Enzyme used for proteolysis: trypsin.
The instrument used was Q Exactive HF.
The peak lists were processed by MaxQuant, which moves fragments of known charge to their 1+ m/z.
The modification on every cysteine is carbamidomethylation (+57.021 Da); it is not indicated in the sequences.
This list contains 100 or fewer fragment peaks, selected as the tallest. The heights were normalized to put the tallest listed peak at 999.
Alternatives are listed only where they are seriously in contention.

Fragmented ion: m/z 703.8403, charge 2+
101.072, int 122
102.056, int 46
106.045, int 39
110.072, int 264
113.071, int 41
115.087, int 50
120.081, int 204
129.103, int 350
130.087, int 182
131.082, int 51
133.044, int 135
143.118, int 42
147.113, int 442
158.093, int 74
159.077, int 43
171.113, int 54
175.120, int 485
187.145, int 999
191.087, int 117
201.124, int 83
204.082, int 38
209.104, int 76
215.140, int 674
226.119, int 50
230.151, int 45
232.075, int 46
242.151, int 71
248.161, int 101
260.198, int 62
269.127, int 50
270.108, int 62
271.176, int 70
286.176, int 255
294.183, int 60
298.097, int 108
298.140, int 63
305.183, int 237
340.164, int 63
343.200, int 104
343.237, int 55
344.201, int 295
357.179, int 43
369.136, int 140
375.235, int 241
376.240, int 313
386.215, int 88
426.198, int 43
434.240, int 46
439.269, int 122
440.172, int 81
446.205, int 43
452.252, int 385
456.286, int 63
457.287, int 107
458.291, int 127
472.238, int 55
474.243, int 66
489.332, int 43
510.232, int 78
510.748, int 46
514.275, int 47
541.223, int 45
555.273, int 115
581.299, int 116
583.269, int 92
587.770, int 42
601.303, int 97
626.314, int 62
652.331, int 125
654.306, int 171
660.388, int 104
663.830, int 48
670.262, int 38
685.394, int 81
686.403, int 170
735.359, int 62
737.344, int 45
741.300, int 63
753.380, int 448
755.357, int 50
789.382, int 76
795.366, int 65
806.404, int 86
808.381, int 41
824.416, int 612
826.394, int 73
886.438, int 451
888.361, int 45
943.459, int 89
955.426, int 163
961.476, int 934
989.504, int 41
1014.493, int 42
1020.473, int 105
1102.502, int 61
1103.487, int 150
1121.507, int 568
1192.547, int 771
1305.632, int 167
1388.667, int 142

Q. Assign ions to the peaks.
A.
| m/z | ion |
|---|---|
| 102.056 | Imm-E |
| 110.072 | Imm-H |
| 120.081 | Imm-F |
| 129.103 | y1-H2O |
| 130.087 | y1-NH3 |
| 131.082 | int. GT-CO |
| 133.044 | Imm-C(cam) |
| 147.113 | y1 |
| 159.077 | int. GT |
| 187.145 | a2 |
| 204.082 | int. AC-CO |
| 209.104 | int. HA |
| 215.140 | b2 |
| 230.151 | y2-H2O |
| 232.075 | int. AC |
| 248.161 | y2 |
| 286.176 | b3 |
| 298.097 | int. CH |
| 305.183 | y3 |
| 369.136 | int. ACH |
| 434.240 | y4-H2O |
| 440.172 | int. ACHA |
| 446.205 | b4 |
| 452.252 | y4 |
| 472.238 | y9-H2O(2+) |
| 555.273 | a5 |
| 581.299 | y5 |
| 583.269 | b5 |
| 587.770 | y11-H2O(2+) |
| 626.314 | a6 |
| 652.331 | y6 |
| 654.306 | b6 |
| 737.344 | b7-H2O |
| 753.380 | y7 |
| 755.357 | b7 |
| 806.404 | y8-H2O |
| 808.381 | b8-H2O |
| 824.416 | y8 |
| 826.394 | b8 |
| 943.459 | y9-H2O |
| 955.426 | b9 |
| 961.476 | y9 |
| 1102.502 | b10 |
| 1103.487 | y10-H2O |
| 1121.507 | y10 |
| 1192.547 | y11 |
| 1305.632 | y12 |

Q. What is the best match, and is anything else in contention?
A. TLACHATAEFGTK
P(correct): 99%
Could also be: none found

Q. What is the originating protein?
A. Acyl-CoA dehydrogenase (acdA1, A0ABY3YTN0), residues 100 to 112.

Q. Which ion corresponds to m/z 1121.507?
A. m/z 1121.507 is y10: the last 10 residues (CHATAEFGTK), charge 1+.

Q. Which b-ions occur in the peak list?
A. b2, b3, b4, b5, b6, b7, b8, b9 and b10.

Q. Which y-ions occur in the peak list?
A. y1, y2, y3, y4, y5, y6, y7, y8, y9, y10, y11 and y12.